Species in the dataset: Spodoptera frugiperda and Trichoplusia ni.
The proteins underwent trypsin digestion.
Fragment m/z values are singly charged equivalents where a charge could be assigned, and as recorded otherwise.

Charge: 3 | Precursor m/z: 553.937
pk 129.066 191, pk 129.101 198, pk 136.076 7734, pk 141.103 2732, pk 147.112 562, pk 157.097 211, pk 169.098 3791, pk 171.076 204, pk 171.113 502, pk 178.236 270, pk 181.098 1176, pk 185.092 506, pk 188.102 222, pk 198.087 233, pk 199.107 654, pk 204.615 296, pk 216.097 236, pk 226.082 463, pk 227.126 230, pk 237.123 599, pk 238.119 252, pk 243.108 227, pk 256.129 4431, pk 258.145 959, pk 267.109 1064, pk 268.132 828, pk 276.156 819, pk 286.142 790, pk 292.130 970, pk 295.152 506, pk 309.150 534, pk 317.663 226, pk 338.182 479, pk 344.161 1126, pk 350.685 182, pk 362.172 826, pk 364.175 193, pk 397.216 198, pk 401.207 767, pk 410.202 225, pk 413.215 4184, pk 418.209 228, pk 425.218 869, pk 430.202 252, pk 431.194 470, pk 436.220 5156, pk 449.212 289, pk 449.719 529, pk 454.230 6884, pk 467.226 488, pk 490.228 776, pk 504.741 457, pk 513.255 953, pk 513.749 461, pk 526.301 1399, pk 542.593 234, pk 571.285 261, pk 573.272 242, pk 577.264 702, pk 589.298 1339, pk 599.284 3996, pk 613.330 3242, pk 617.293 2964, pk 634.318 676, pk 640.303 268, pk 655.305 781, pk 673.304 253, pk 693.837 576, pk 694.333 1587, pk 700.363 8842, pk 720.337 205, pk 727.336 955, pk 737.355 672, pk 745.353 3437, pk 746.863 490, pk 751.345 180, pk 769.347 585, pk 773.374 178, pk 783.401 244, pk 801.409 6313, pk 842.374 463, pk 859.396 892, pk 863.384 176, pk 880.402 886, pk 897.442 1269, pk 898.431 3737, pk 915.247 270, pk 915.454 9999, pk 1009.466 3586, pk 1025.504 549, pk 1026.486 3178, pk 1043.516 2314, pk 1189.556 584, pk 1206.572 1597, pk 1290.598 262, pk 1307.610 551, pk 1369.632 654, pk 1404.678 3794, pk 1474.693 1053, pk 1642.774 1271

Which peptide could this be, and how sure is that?
PASPTYQNTSSLHEK
P(correct): 0.99

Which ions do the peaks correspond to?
{"y1": 147.112, "y2": 276.156, "y3": 413.215, "y4": 526.301, "y5": 613.330, "y6": 700.363, "y6++": 350.685, "y7": 801.409, "y7++": 401.207, "y8": 915.454, "y9": 1043.516, "y10": 1206.572, "y12": 1404.678, "b2": 169.098, "b3": 256.129, "b5": 454.230, "b6": 617.293, "b7": 745.353, "b8": 859.396, "y1-H2O": 129.101, "y2-H2O": 258.145, "y7-H2O": 783.401, "y8-H2O": 897.442, "y8-NH3": 898.431, "y8-NH3++": 449.719, "y9-H2O": 1025.504, "y9-NH3": 1026.486, "y9-H2O++": 513.255, "y9-NH3++": 513.749, "y10-NH3": 1189.556, "y11-NH3": 1290.598, "y12-H2O++": 693.837, "y12-NH3++": 694.333, "y13-NH3": 1474.693, "y13-H2O++": 737.355, "b3-H2O": 238.119, "b5-H2O": 436.220, "b6-H2O": 599.284, "b7-H2O": 727.336, "b8-NH3": 842.374, "a2": 141.103, "a6": 589.298, "SP-CO internal": 157.097, "PT-CO internal": 171.113, "PT-H2O internal": 181.098, "SP internal": 185.092, "NT-CO internal": 188.102, "NT-H2O internal": 198.087, "PT internal": 199.107, "NT internal": 216.097, "QN internal": 243.108, "HE internal": 267.109, "SPT-H2O internal": 268.132, "SPT internal": 286.142, "YQ internal": 292.130, "SLH internal": 338.182, "PTY-H2O internal": 344.161, "PTY internal": 362.172, "SSLH internal": 425.218, "SLHE internal": 467.226, "PTYQ internal": 490.228, "imm. Y": 136.076}

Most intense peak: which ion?
m/z 915.454 is labelled y8, which refers to the last 8 residues (NTSSLHEK), charge 1+.

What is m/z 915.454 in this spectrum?
For m/z 915.454, the assignment is y8: the last 8 residues (NTSSLHEK), charge 1+.

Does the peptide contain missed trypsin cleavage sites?
There are none.

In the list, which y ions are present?
y1, y2, y3, y4, y5, y6, y7, y8, y9, y10 and y12.